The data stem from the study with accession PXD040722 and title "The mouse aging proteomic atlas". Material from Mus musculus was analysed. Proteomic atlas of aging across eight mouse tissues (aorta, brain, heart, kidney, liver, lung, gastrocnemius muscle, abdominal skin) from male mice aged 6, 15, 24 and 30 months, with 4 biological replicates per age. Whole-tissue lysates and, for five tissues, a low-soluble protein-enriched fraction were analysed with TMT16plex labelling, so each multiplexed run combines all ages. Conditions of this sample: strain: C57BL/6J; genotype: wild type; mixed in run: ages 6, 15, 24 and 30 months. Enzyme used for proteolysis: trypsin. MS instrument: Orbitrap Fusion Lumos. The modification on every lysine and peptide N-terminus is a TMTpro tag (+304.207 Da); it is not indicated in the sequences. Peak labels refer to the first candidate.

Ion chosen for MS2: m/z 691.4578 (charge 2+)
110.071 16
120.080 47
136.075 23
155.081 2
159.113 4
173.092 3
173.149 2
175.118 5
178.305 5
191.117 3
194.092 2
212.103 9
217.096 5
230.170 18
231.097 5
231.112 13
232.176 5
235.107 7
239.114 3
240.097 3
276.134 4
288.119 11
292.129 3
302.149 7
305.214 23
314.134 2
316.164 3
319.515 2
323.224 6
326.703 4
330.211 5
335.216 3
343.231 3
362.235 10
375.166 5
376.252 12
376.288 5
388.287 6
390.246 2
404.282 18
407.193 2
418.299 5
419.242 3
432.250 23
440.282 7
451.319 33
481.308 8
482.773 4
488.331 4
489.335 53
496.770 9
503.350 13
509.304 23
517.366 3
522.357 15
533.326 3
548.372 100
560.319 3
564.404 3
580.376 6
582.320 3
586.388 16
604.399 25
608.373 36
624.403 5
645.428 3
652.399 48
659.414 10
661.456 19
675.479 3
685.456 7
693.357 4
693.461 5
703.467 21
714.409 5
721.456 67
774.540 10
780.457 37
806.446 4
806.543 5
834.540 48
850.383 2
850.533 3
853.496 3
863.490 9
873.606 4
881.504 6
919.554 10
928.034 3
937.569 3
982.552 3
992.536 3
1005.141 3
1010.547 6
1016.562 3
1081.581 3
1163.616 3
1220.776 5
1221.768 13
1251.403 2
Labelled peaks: y1 = 451.32, y2 = 548.37, y3 = 661.46, y4 = 774.54, y5 = 873.61, b1 = 362.24, b2 = 509.30, b3 = 608.37, b4 = 721.46, b5 = 834.54, a2 = 481.31, a3 = 580.38, a4 = 693.46, a5 = 806.54, F immonium = 120.08, tag ion = 305.21
Top hit: GFVLLPK (secure, 99%)
Precursor error: +1.5 ppm
Share of listed intensity explained: 40%
Cleavages seen: 6 of 6
Organism: Mus musculus
Precursor neutral mass: 1380.901 Da
Residues the ladder does not order: none